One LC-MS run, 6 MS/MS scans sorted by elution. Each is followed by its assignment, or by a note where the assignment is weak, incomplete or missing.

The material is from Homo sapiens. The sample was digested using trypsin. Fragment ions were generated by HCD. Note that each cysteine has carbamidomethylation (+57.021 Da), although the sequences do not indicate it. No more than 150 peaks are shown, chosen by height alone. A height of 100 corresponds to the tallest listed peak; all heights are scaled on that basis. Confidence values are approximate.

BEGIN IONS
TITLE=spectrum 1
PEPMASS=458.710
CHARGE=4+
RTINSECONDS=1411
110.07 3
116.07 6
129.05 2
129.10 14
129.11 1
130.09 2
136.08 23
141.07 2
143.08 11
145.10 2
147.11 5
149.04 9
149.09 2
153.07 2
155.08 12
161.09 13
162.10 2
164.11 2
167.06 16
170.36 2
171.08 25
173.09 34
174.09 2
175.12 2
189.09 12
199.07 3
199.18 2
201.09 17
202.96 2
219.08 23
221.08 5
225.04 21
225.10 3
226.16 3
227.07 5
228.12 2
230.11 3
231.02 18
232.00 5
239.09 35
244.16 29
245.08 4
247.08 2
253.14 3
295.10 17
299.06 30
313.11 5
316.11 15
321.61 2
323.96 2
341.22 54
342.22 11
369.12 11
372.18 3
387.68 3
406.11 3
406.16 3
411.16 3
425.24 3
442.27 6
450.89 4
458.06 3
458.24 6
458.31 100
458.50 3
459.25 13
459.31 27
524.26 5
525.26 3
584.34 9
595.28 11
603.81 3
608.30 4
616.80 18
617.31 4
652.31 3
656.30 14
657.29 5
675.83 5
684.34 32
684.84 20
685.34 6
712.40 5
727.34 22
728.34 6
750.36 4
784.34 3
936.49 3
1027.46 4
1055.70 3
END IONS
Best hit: AEDMYSAQSHQAATPPK (0.99)
Mods: none
Peak assignments:
147.11  y1 +K
244.16  y2 +P
341.22  y3 +P
442.27  y4 +T
584.34  y6 +AA
712.40  y7 +Q
425.24  y8 2+ +H
936.49  y9 +S
201.09  b2 +AE
316.11  b3 +D
129.10  y1-H2O
130.09  y1-NH3
226.16  y2-H2O
524.26  y10-NH3 2+
684.34  y13-H2O 2+
173.09  a2
110.07  imm H
136.08  imm Y
174.09  a2 isotope
342.22  y3 isotope
684.84  y13-H2O 2+ isotope
685.34  y13-H2O 2+ 2nd isotope

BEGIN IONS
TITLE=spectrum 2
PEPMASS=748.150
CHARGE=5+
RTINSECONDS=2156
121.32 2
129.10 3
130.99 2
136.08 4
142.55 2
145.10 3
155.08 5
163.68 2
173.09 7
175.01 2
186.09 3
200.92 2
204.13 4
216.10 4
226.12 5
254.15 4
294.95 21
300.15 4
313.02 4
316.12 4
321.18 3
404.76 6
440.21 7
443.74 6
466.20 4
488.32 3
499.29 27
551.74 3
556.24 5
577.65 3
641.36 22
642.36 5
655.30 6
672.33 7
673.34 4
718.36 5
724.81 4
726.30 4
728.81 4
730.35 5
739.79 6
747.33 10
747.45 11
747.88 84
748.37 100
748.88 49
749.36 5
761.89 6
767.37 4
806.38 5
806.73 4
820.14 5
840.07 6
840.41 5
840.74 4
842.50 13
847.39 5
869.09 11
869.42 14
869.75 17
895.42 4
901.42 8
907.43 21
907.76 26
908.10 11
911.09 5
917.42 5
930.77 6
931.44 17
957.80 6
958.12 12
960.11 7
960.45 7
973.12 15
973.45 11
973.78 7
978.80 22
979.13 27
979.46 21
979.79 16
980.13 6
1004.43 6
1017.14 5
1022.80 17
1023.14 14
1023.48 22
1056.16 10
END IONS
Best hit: ATANSQVMGSANSTLRAEDM(ox)YSAQSHQAATPPKDGK (0.70) / ATANSQVM(ox)GSANSTLRAEDMYSAQSHQAATPPKDGK (0.20)
The site of the modification is ambiguous.
Peak assignments for the first candidate:
204.13  y2 +GK
641.36  y6
321.18  y6 2+
718.36  y14 2+
761.89  y15 2+ +S
806.38  y22 3+
840.07  y23 3+ +T
869.09  y24 3+ +S
930.77  y26 3+ +AN
978.80  y28 3+ +GS
173.09  b2 +AT
672.33  b7
895.42  b18 2+
129.10  y1-H2O
155.08  b2-H2O
226.12  b3-H2O
556.24  b6-NH3
655.30  b7-NH3
145.10  a2
216.10  int GSA
136.08  imm Y
642.36  y6 isotope
840.41  y23 3+ isotope
840.74  y23 3+ 2nd isotope
979.13  y28 3+ isotope
979.46  y28 3+ 2nd isotope
979.79  y28 3+ 3rd isotope

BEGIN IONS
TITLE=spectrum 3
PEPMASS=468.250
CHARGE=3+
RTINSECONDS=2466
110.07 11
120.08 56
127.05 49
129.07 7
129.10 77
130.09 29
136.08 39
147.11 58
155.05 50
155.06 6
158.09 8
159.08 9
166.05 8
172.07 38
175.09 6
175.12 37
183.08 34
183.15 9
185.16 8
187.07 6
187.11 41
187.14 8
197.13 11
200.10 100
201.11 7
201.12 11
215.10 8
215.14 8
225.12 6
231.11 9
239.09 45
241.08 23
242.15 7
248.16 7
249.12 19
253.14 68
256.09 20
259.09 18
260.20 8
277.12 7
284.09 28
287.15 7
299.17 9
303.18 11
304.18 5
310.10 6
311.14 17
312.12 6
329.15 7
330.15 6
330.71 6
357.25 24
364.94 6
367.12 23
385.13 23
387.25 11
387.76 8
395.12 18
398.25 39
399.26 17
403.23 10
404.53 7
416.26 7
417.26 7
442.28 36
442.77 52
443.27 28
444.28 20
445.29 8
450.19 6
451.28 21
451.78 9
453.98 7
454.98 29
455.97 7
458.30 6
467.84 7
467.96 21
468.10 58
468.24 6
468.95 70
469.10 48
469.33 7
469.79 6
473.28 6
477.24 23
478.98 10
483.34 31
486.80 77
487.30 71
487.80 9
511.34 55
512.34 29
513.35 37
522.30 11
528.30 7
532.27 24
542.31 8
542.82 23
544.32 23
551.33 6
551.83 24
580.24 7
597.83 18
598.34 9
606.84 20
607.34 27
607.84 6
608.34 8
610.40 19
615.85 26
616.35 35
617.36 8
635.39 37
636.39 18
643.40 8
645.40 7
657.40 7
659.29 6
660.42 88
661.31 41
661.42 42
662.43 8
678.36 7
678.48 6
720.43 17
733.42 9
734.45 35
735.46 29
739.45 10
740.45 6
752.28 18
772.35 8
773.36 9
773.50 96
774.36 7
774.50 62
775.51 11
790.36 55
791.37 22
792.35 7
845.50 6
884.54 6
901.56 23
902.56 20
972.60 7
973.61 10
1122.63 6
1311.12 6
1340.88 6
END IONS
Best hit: GNEEAQIFRPLK isolated at M+1 (0.80) / GN(deam)EEAQIFRPLK (0.10)
The 1 Da shift has two readings: isotope or deamidation.
Peak assignments for the first candidate:
147.11  y1 +K
260.20  y2 +L
357.25  y3 +P
513.35  y4 +R
660.42  y5 +F
330.71  y5 2+
773.50  y6 +I
387.25  y6 2+
901.56  y7 +Q
451.28  y7 2+
972.60  y8 +A
486.80  y8 2+
551.33  y9 2+ +E
615.85  y10 2+ +E
172.07  b2 +GN
129.10  y1-H2O
130.09  y1-NH3
884.54  y7-NH3
442.77  y7-NH3 2+
542.31  y9-H2O 2+
606.84  y10-H2O 2+
155.05  b2-NH3
284.09  b3-NH3
311.14  int EAQ-H2O
329.15  int EAQ
417.26  int IFR
120.08  imm F
387.76  y6 2+ isotope
443.27  y7-NH3 2+ isotope
451.78  y7 2+ isotope
487.30  y8 2+ isotope
487.80  y8 2+ 2nd isotope
551.83  y9 2+ isotope
607.34  y10-H2O 2+ isotope
607.84  y10-H2O 2+ 2nd isotope
608.34  y10-H2O 2+ 3rd isotope
616.35  y10 2+ isotope
661.42  y5 isotope
662.43  y5 2nd isotope
774.50  y6 isotope
775.51  y6 2nd isotope
902.56  y7 isotope

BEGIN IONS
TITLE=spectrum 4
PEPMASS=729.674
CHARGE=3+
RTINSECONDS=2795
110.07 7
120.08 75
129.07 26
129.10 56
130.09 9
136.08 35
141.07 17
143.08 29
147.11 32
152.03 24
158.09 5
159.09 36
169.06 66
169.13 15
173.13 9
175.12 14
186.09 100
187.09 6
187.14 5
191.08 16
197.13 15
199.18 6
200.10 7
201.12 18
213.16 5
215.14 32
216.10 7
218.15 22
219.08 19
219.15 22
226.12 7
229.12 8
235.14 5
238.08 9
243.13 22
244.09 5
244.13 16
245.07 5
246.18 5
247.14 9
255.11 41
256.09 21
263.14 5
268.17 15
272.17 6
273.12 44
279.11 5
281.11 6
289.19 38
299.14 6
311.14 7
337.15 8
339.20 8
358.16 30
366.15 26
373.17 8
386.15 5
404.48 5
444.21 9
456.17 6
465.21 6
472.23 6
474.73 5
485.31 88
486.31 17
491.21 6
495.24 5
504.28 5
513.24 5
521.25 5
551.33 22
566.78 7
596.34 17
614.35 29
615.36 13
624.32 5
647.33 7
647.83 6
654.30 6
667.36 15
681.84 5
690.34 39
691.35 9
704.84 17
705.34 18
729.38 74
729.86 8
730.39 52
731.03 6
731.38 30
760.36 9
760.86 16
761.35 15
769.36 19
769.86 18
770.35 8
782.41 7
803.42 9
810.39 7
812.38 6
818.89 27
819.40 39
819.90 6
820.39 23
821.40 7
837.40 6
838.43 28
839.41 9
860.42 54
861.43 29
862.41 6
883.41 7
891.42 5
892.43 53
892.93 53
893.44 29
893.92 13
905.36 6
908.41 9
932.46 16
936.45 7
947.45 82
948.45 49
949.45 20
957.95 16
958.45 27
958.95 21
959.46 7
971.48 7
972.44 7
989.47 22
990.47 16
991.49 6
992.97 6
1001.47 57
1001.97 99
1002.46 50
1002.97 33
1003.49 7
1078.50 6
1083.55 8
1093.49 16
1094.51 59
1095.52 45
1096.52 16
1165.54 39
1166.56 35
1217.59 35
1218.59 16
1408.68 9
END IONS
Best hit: GQSMFVEN(deam)KAFSMDEPVAAK (0.99)
Mods: deamidation on N8
Peak assignments:
147.11  y1 +K
218.15  y2 +A
289.19  y3 +A
485.31  y5 +PV
614.35  y6 +E
860.42  y8 +MD
947.45  y9 +S
1094.51  y10 +F
1165.54  y11 +A
647.33  y12 2+ +K
1408.68  y13 +N(deam)
704.84  y13 2+
769.36  y14 2+ +E
818.89  y15 2+ +V
892.43  y16 2+ +F
957.95  y17 2+ +M
1001.47  y18 2+ +S
186.09  b2 +GQ
273.12  b3 +S
1093.49  b10
129.10  y1-H2O
130.09  y1-NH3
201.12  y2-NH3
596.34  y6-H2O
465.21  y9-H2O 2+
760.36  y14-H2O 2+
760.86  y14-NH3 2+
810.39  y15-NH3 2+
169.06  b2-NH3
255.11  b3-H2O
256.09  b3-NH3
386.15  b4-H2O
158.09  a2
143.08  int AA
169.13  int PV-CO
191.08  int SM-CO
197.13  int PV
216.10  int QS
219.08  int SM
219.15  int FV-CO
229.12  int VE
244.13  int N(deam)K
245.07  int EN(deam)
247.14  int FV
268.17  int PVA
279.11  int MF
339.20  int PVAA
366.15  int SMF
373.17  int EN(deam)K
444.21  int EN(deam)KA
491.21  int FVEN(deam)
120.08  imm F
187.09  b2 isotope
486.31  y5 isotope
615.36  y6 isotope
647.83  y12 2+ isotope
705.34  y13 2+ isotope
761.35  y14-NH3 2+ isotope
769.86  y14 2+ isotope
861.43  y8 isotope
892.93  y16 2+ isotope
893.44  y16 2+ 2nd isotope
948.45  y9 isotope
949.45  y9 2nd isotope
958.45  y17 2+ isotope
958.95  y17 2+ 2nd isotope
959.46  y17 2+ 3rd isotope
1001.97  y18 2+ isotope
1002.46  y18 2+ 2nd isotope
1002.97  y18 2+ 3rd isotope
1095.52  y10 isotope
1096.52  y10 2nd isotope

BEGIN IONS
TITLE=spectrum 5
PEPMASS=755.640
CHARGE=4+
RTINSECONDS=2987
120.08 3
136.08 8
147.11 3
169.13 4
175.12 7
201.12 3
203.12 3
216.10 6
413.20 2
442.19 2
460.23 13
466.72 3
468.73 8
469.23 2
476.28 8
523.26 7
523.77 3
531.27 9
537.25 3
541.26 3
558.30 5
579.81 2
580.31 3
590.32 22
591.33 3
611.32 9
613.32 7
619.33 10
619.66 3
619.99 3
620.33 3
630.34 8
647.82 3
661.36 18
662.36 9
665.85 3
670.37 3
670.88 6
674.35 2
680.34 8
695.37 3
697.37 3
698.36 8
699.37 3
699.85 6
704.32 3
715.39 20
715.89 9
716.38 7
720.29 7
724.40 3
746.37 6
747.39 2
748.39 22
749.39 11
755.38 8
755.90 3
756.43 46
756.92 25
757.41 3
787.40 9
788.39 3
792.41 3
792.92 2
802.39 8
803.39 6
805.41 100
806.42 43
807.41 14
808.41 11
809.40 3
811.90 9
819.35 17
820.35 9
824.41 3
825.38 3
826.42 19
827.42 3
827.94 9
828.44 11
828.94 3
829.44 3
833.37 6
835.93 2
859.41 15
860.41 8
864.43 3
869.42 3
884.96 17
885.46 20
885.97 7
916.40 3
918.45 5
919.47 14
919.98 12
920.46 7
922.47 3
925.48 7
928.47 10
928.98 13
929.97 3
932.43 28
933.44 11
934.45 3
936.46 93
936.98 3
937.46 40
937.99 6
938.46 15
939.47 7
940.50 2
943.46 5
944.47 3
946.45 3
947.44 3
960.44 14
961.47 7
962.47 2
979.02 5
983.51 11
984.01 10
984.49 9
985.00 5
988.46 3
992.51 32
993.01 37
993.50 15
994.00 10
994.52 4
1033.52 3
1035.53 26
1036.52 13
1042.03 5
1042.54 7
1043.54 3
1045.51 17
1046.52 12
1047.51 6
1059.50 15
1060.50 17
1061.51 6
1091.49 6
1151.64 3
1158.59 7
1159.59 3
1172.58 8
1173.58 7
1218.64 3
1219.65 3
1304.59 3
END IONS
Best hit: VPSEGAYDIILPRATANSQVMGSANSTLR isolated at M+1 (0.90)
Mods: none
Peak assignments:
175.12  y1 +R
476.28  y4 +STL
590.32  y5 +N
661.36  y6 +A
748.39  y7 +S
805.41  y8 +G
936.46  y9 +M
468.73  y9 2+
1035.53  y10 +V
413.20  b4
541.26  b6 +GA
704.32  b7 +Y
819.35  b8 +D
932.43  b9 +I
1045.51  b10 +I
1158.59  b11 +L
827.94  b16 2+
884.96  b17 2+ +N
928.47  b18 2+ +S
992.51  b19 2+ +Q
1042.03  b20 2+ +V
787.40  y8-H2O
788.39  y8-NH3
918.45  y9-H2O
697.37  b13-H2O 2+
919.47  b18-H2O 2+
983.51  b19-H2O 2+
1033.52  b20-NH3 2+
169.13  a2
755.38  prec 4+
216.10  int SQ
442.19  int PSEGA
611.32  int PRATAN
136.08  imm Y
469.23  y9 2+ isotope
591.33  y5 isotope
749.39  y7 isotope
806.42  y8 isotope
807.41  y8 2nd isotope
820.35  b8 isotope
828.44  b16 2+ isotope
828.94  b16 2+ 2nd isotope
829.44  b16 2+ 3rd isotope
885.46  b17 2+ isotope
885.97  b17 2+ 2nd isotope
933.44  b9 isotope
934.45  b9 2nd isotope
937.46  y9 isotope
984.01  b19-H2O 2+ isotope
993.01  b19 2+ isotope
1036.52  y10 isotope
1046.52  b10 isotope
1047.51  b10 2nd isotope
1159.59  b11 isotope

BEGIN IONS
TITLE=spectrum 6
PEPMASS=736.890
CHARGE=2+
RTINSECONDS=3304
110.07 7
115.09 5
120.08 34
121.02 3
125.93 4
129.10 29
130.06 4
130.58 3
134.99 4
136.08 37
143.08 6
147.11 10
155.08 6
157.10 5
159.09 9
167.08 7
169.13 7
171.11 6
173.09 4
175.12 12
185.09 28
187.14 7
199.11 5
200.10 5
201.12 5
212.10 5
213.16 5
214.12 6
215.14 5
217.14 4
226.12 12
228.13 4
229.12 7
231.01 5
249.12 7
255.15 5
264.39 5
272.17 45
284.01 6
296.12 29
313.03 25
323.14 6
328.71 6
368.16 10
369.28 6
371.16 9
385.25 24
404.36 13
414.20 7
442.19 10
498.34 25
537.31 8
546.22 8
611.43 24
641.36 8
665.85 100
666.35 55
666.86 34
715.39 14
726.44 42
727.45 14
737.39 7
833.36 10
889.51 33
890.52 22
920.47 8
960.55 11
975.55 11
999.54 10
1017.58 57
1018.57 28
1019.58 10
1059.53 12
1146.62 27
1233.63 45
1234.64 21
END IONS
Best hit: (carb)-VPSEGAYDIILPR (0.99)
Mods: carbamylation on the N-terminus
Peak assignments:
175.12  y1 +R
272.17  y2 +P
385.25  y3 +L
498.34  y4 +I
611.43  y5 +I
726.44  y6 +D
889.51  y7 +Y
960.55  y8 +A
1017.58  y9 +G
1146.62  y10 +E
1233.63  y11 +S
665.85  y12 2+ +P
143.08  b1 +(carb)-V
255.15  y2-NH3
115.09  a1
157.10  int PS-CO
167.08  int PS-H2O
185.09  int PS
201.12  int DI-CO
229.12  int DI
371.16  int PSEG
442.19  int PSEGA
136.08  imm Y
666.35  y12 2+ isotope
666.86  y12 2+ 2nd isotope
727.45  y6 isotope
890.52  y7 isotope
1018.57  y9 isotope
1019.58  y9 2nd isotope
1234.64  y11 isotope